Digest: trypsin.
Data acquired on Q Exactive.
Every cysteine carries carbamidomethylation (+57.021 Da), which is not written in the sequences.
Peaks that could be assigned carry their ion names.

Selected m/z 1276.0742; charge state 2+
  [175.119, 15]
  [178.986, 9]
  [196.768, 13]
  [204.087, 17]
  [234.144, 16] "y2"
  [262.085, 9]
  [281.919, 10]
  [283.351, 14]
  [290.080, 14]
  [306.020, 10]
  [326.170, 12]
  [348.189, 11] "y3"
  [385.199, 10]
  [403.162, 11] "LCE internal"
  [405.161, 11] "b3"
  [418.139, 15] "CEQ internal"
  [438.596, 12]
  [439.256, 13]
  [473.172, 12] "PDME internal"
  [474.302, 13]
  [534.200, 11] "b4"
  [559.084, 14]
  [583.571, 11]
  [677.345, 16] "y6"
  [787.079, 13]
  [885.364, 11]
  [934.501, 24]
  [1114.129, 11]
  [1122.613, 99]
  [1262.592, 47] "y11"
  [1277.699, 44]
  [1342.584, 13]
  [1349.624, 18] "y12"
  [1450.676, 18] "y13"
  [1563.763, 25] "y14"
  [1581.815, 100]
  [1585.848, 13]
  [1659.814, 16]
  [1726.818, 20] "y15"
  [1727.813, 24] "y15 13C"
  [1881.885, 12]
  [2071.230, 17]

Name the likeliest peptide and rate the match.
MLCEQYYLTSPDMEITEVNSK
Match confidence: near certain, 99%

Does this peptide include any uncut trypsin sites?
It has none.

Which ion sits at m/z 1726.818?
Assignment for m/z 1726.818: y15, i.e. the last 15 residues (YLTSPDMEITEVNSK), charge 1+.

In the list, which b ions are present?
b3 and b4.

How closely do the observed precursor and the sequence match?
+0.4 ppm, based on a calculated m/z of 1276.0737.